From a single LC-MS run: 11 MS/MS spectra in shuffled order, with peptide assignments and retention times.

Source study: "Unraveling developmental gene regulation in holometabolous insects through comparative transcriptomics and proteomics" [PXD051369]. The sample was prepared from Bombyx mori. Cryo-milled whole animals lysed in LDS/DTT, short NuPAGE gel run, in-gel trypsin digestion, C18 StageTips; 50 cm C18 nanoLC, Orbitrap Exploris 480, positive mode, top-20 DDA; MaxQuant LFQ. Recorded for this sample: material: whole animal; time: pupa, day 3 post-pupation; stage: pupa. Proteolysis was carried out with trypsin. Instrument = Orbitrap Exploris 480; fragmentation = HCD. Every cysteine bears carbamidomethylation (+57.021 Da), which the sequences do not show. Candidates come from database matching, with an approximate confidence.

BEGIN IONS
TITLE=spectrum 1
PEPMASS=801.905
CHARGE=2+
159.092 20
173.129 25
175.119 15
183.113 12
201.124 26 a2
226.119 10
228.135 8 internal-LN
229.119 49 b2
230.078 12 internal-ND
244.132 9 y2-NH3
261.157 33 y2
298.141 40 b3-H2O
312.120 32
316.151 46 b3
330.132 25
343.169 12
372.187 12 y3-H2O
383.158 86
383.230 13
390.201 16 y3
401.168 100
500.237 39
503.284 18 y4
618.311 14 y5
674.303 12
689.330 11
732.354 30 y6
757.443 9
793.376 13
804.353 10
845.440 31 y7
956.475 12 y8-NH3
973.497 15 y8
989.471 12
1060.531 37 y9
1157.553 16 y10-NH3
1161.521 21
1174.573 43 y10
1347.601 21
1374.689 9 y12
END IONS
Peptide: IDSLNSQLNDLENK
Estimated confidence: almost certain
tR = 72.9 min

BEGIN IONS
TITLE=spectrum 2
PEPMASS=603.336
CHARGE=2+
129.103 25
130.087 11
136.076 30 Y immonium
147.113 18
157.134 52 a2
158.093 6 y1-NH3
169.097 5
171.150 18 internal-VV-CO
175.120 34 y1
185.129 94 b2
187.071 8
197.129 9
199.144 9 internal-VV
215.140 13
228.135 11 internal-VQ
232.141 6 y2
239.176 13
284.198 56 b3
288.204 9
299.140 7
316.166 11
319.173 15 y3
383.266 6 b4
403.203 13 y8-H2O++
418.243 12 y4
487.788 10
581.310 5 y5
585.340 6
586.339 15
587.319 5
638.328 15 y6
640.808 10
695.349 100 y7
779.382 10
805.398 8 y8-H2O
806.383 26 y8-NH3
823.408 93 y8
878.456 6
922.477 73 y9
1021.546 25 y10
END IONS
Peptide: ALVVQGGYVSGR
Estimated confidence: almost certain
tR = 57.6 min

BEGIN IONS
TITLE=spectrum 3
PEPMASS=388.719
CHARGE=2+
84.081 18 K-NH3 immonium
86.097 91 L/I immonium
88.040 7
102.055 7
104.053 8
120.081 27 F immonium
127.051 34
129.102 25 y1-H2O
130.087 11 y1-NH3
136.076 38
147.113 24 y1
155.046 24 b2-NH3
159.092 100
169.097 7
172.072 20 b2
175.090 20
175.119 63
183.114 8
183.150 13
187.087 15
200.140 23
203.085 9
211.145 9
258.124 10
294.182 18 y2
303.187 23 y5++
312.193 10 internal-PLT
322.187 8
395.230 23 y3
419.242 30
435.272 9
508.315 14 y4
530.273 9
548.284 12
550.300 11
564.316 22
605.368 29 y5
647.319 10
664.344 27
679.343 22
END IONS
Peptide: GNPLTFK
Estimated confidence: almost certain
tR = 51.9 min

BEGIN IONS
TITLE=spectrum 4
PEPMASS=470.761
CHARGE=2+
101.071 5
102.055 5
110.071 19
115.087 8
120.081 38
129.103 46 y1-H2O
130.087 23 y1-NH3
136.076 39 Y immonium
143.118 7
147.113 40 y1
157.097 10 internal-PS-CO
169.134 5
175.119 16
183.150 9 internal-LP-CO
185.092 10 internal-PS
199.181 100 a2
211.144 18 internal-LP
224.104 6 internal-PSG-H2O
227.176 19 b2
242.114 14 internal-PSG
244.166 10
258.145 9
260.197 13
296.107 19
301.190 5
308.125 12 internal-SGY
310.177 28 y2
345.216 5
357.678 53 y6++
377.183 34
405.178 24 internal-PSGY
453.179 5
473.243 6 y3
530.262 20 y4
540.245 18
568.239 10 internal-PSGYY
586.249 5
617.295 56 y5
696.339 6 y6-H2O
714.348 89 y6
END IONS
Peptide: LLPSGYYK
Estimated confidence: almost certain
tR = 54.5 min

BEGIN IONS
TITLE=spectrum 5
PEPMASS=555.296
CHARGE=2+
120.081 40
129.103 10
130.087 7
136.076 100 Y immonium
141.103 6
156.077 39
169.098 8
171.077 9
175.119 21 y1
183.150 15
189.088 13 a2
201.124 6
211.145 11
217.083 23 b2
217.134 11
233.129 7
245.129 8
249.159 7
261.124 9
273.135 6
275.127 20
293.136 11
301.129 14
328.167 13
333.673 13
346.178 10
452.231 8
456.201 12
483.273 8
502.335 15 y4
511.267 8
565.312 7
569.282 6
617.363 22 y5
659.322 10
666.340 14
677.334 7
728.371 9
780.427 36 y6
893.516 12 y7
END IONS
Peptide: TDIYDITIR
Estimated confidence: almost certain
Probable co-eluting peptide: YPAPFTYSAPIYHH, 3+, precursor 555.27. Ions: 156.077 = y1, 261.124 = b2, 293.136 = y2, 456.201 = y3, 569.282 = y4, 666.340 = y5, 677.334 = b6
tR = 82.2 min

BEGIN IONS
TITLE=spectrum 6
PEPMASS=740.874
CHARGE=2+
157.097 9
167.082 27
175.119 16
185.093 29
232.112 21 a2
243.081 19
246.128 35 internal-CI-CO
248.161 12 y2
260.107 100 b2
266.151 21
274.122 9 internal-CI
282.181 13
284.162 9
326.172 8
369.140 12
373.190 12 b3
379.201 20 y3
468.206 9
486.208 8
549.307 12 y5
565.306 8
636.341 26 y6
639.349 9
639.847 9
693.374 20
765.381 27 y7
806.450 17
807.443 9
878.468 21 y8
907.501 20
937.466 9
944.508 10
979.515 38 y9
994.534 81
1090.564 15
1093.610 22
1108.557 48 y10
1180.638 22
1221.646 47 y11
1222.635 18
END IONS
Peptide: VCIETIESGIMTK
Estimated confidence: almost certain
tR = 87.1 min

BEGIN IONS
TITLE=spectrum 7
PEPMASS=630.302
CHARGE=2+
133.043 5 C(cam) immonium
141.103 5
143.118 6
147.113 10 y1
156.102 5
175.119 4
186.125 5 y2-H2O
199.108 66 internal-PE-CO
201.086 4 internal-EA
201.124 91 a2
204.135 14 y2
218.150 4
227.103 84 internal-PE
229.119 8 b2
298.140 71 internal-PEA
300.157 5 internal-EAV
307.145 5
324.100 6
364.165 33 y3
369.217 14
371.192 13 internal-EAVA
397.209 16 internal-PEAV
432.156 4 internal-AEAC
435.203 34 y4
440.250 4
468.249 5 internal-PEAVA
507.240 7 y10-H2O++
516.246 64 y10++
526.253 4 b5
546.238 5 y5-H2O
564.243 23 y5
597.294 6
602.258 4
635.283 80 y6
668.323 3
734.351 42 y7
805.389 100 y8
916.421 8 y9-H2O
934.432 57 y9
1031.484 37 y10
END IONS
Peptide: DIPEAVAEACGK
Estimated confidence: almost certain
tR = 61.8 min

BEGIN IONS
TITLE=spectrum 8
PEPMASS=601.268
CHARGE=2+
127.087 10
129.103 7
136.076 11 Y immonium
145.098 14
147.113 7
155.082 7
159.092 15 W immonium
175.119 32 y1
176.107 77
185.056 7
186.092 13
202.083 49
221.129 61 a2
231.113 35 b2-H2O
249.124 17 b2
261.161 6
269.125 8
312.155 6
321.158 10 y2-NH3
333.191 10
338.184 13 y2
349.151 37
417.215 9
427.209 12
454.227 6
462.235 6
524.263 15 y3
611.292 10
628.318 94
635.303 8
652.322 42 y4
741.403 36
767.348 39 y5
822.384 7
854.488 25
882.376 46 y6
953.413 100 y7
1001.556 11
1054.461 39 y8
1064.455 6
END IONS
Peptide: FTADDQWYR
Estimated confidence: almost certain
tR = 63.7 min

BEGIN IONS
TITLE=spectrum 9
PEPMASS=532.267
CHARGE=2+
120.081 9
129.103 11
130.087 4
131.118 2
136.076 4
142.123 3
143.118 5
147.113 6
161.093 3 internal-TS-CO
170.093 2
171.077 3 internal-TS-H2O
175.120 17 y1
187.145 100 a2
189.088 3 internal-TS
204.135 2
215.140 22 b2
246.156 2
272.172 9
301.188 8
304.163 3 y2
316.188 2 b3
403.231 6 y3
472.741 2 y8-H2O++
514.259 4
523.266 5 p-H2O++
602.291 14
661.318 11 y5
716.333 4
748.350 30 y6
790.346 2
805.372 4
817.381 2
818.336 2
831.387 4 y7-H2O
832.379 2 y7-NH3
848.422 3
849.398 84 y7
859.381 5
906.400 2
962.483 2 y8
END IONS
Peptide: TLTSEEVER
Estimated confidence: almost certain
tR = 35.5 min

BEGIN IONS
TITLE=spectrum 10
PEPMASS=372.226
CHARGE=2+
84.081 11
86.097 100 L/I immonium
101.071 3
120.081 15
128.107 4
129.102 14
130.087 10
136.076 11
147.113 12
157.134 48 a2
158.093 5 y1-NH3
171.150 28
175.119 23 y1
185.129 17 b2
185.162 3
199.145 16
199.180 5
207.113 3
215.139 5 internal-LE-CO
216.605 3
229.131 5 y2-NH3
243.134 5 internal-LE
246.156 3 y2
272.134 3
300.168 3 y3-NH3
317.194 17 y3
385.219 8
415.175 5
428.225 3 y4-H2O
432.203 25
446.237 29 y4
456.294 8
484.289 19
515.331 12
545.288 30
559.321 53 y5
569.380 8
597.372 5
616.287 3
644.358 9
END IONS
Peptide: ALLEAAR
Estimated confidence: almost certain
tR = 43.2 min

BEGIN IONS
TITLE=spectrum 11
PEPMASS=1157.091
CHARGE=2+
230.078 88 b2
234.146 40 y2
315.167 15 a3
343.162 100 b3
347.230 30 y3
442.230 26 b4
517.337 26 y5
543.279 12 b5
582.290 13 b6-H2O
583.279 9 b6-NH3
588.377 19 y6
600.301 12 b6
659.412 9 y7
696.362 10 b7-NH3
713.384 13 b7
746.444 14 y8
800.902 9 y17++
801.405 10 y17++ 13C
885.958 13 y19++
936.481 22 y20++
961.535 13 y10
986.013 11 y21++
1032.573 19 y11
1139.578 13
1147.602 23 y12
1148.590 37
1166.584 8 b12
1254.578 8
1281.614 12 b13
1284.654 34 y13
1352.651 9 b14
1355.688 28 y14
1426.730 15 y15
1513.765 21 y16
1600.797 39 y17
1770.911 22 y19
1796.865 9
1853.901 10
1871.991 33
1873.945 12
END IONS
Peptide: DNLVTGLSSAAHDASQSAAGLLSK
Estimated confidence: almost certain
tR = 104.8 min